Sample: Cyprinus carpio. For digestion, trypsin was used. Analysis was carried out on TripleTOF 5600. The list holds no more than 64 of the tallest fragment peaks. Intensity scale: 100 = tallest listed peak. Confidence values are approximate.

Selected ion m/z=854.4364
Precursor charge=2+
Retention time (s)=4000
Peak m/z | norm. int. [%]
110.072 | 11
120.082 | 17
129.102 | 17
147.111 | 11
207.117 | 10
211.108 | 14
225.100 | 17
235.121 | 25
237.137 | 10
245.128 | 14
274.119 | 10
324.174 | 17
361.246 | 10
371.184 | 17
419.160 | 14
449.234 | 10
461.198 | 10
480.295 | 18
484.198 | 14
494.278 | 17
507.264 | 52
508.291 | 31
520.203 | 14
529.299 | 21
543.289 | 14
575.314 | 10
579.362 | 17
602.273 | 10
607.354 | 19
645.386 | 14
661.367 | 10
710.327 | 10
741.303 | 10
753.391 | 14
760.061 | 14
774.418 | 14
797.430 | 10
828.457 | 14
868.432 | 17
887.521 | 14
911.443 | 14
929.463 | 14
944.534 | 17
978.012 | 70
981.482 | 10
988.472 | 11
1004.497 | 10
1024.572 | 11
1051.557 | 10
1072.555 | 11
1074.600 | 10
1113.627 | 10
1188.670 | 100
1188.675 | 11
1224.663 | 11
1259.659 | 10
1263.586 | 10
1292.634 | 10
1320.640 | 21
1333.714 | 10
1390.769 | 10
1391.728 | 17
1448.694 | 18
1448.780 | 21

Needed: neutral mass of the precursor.
The calculation (m/z − 1.00728) × 2 returns 1706.858 Da.

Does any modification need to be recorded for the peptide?
None to report.

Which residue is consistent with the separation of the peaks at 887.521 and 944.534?
Difference 57.013, in line with glycine (G) (residue mass 57.021).

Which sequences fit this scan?
* MADTTPFGIQADVTLK, 0.99

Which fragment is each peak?
1188.670 → y11
1448.694 → b14
129.102 → y1-H2O
944.534 → y9
120.082 → imm. F
543.289 → PFGIQ internal
753.391 → y14++
520.203 → b5
419.160 → b4
887.521 → y8
147.111 → y1
361.246 → y3
1074.600 → y10-NH3
1390.769 → y13